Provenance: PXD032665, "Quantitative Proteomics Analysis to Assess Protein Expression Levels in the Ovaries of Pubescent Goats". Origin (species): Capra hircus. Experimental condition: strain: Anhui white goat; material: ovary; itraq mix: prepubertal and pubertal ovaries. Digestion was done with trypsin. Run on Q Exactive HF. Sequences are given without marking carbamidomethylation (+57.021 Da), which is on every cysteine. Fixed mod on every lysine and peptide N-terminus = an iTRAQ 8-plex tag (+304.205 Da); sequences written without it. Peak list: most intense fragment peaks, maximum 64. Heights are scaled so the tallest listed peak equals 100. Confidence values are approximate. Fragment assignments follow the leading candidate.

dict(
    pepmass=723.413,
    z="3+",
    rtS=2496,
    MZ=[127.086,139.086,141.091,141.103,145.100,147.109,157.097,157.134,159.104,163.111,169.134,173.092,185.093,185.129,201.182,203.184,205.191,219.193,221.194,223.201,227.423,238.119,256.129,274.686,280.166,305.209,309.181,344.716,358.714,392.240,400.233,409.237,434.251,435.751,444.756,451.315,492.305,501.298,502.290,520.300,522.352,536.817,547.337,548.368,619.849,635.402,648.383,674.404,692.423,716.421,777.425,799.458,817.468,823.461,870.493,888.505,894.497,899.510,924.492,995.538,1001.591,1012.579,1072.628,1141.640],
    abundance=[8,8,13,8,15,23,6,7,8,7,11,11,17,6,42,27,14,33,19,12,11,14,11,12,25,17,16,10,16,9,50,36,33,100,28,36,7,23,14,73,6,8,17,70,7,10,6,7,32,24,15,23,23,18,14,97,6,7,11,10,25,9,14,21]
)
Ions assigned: [(451.315, "y1"), (548.368, "y2"), (274.686, "y2++"), (635.402, "y3"), (692.423, "y4"), (823.461, "y5"), (894.497, "y6"), (995.538, "y7"), (392.240, "b1"), (520.300, "b2"), (716.421, "b4"), (817.468, "b5"), (888.505, "b6"), (1001.591, "b7"), (1072.628, "b8"), (674.404, "y4-H2O"), (502.290, "b2-H2O"), (799.458, "b5-H2O"), (870.493, "b6-H2O"), (492.305, "a2"), (305.209, "tag ion")]
Best candidate: SQPVTAIATTAMGSPK (confidence 99%)
Modified residues: only the fixed ones
Elemental formula: C80[13C]14H162N24[15N]2O29S
Explained intensity: 41%
Backbone bonds with an ion: 14 of 15
Observed mass: 2167.217 Da
Residues whose order the peaks leave open: P3-V4
Another precursor seems to contribute: ELTEFAK [z=2] - y2 522.352, b2 547.337, b3 648.383, b4 777.425, y5 899.510, b5 924.492